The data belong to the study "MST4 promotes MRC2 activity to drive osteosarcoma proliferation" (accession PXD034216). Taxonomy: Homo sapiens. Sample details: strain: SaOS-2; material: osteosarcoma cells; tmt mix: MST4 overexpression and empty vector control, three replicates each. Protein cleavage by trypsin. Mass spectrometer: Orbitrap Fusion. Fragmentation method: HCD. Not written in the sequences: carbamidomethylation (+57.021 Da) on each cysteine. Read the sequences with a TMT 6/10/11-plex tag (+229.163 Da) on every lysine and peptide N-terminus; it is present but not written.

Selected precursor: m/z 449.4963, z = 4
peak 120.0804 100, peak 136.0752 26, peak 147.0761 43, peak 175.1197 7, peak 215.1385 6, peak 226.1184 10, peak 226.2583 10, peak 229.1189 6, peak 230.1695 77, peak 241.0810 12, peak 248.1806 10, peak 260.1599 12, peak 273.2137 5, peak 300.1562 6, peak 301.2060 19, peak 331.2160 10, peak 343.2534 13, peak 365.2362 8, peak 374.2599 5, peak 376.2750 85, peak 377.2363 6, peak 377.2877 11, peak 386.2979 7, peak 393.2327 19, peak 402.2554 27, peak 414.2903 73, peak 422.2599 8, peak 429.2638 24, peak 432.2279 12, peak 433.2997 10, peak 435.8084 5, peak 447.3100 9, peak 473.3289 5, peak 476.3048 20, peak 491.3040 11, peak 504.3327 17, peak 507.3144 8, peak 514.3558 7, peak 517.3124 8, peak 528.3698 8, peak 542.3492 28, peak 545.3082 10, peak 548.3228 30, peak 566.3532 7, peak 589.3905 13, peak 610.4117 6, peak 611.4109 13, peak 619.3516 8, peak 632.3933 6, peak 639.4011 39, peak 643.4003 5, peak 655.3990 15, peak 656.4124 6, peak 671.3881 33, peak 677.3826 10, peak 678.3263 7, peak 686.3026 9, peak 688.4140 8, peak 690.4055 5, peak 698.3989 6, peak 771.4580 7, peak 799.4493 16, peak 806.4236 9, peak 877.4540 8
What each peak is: [(376.2750, "y1"), (491.3040, "y2"), (548.3228, "y3"), (619.3516, "y4"), (690.4055, "y5"), (331.2160, "b1"), (402.2554, "b2"), (677.3826, "b4"), (806.4236, "b5"), (877.4540, "b6"), (374.2599, "a2"), (300.1562, "ALD internal"), (120.0804, "immonium F"), (230.1695, "tag ion")]
Leading candidate: TAFQEALDAAGDK
Chance of being right: 99%
Alternative assignments: none
Monoisotopic mass: 1793.9565 Da; Error: -0.2 ppm; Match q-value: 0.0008; Protein match: Thioredoxin (TXN, P10599); Protein positions: 9-21; Species: Homo sapiens; Measured neutral mass: 1793.956 Da